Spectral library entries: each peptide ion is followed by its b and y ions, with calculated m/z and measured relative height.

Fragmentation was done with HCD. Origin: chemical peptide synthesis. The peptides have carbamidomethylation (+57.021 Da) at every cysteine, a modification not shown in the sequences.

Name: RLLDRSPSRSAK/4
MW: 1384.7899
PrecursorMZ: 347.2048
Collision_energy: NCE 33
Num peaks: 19
147.113 31 y1+
270.192 59 b2+
296.839 22 y8+++
323.188 19 y6++
327.706 69 b5++
361.212 100 b9+++
366.704 9 y7++
371.222 33 b6++
383.277 29 b3+
390.223 41 b10+++
410.570 11 y11+++
413.902 22 b11+++
444.754 12 y8++
463.264 31 b8++
498.303 81 b4+
502.268 28 y9++
548.315 22 y5+
558.810 40 y10++
645.368 19 y6+

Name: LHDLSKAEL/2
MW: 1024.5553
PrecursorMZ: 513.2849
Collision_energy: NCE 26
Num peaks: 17
132.102 3 y1+
251.150 75 b2+
261.145 3 y2+
332.182 3 y3+
366.177 14 b3+
447.738 35 b8++
456.743 100 y8++
460.277 4 y4+
479.261 4 b4+
547.309 11 y5+
566.293 4 b5+
660.393 11 y6+
694.388 5 b6+
765.425 7 b7+
775.420 75 y7+
894.468 6 b8+
912.479 4 y8+

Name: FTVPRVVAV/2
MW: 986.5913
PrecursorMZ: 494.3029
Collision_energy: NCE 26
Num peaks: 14
118.086 7 y1+
189.123 13 y2+
249.123 23 b2+
320.711 3 y6++
350.711 2 b6++
370.245 5 y7++
400.245 2 b7++
543.361 2 y5+
640.414 100 y6+
700.414 4 b6+
739.482 43 y7+
799.482 17 b7+
840.530 14 y8+
870.520 12 b8+

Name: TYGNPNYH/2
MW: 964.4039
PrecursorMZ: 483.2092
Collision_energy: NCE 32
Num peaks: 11
156.077 41 y1+
265.118 28 b2+
265.622 4 y4++
319.140 38 y2+
322.140 9 b3+
432.685 3 y7++
433.183 12 y3+
530.236 100 y4+
644.279 10 y5+
701.300 64 y6+
864.363 7 y7+

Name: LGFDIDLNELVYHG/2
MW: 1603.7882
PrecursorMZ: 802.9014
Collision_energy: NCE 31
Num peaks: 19
171.113 22 b2+
213.098 59 y2+
318.181 14 b3+
376.162 53 y3+
433.208 84 b4+
475.230 33 y4+
546.292 5 b5+
588.314 20 y5+
661.319 22 b6+
717.357 16 y6+
765.385 6 b13++
774.403 6 b7+
831.400 49 y7+
944.484 93 y8+
1017.489 5 b9+
1059.510 100 y9+
1172.595 37 y10+
1287.622 37 y11+
1491.711 7 y13+

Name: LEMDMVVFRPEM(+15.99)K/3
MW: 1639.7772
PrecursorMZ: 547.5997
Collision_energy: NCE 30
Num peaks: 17
147.113 7 y1+
243.134 63 b2+
294.148 10 y2+
412.210 3 y6++
461.744 10 y7++
511.279 14 y8++
520.244 11 y4+
576.799 31 y9++
634.312 36 y10++
676.345 13 y5+
699.833 100 y11++
764.354 38 y12++
823.413 37 y6+
922.482 47 y7+
1021.550 17 y8+
1152.590 5 y9+
1267.617 6 y10+

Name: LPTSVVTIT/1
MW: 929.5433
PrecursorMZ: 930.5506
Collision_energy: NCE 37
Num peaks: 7
211.144 89 b2+
233.150 11 y2+
312.192 64 b3+
399.224 100 b4+
498.292 70 b5+
597.361 21 b6+
698.408 9 b7+

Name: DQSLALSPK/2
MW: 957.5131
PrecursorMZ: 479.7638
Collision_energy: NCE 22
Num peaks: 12
147.113 1 y1+
244.093 87 b2+
244.166 16 y2+
331.125 15 b3+
331.198 33 y3+
422.250 3 y8++
444.209 3 b4+
444.282 13 y4+
515.246 4 b5+
515.319 36 y5+
628.403 22 y6+
715.435 100 y7+